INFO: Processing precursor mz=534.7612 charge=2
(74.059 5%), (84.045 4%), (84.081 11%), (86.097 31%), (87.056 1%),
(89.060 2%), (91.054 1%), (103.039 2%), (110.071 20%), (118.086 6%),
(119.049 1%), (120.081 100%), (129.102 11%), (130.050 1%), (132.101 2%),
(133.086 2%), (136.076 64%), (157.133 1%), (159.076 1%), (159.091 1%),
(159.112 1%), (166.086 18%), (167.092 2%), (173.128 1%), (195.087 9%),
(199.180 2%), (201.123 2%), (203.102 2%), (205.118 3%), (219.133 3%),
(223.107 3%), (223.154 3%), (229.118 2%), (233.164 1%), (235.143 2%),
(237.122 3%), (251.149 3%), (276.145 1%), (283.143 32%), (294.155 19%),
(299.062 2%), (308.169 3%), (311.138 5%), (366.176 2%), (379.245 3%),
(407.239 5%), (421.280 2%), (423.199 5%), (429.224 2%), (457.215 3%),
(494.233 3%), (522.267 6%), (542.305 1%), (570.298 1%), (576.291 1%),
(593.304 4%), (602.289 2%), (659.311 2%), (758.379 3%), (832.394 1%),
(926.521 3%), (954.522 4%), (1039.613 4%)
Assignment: FYVGHIDAF
Est. probability: 0.99
Could also be: -
Modified residues: none; Mass error: +0.2 ppm; Matched intensity: 75%; Backbone bonds with an ion: 5 of 8; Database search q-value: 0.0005; Protein match: Little elongation complex subunit 2 (ICE2, Q659A1); Protein positions: 806-814; Protein's organism: Homo sapiens; Order not fixed by the main ion series: F1-Y2, H5-D7
Peak identities:
* 120.081 = Imm-F
* 136.076 = Imm-Y
* 283.143 = a2+
* 86.097 = Imm-L/I
* 110.071 = Imm-H
* 294.155 = int VGH
* 166.086 = y1+
* 195.087 = int GH
* 407.239 = int VGHI
* 311.138 = b2+
* 423.199 = int GHID
* 251.149 = int HI
* 223.154 = int HI-CO
* 237.122 = y2+
* 758.379 = y7+
* 308.169 = int GHI
* 457.215 = int YVGH
* 602.289 = y5+
* 366.176 = int HID
* 167.092 = int GH-CO
* 201.123 = int ID-CO
* 229.118 = int ID
* 659.311 = y6+
* 832.394 = b7+

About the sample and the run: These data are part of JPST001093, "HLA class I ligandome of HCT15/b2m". The sample was prepared from Homo sapiens. Protease digestion: not performed. Acquired on Q Exactive.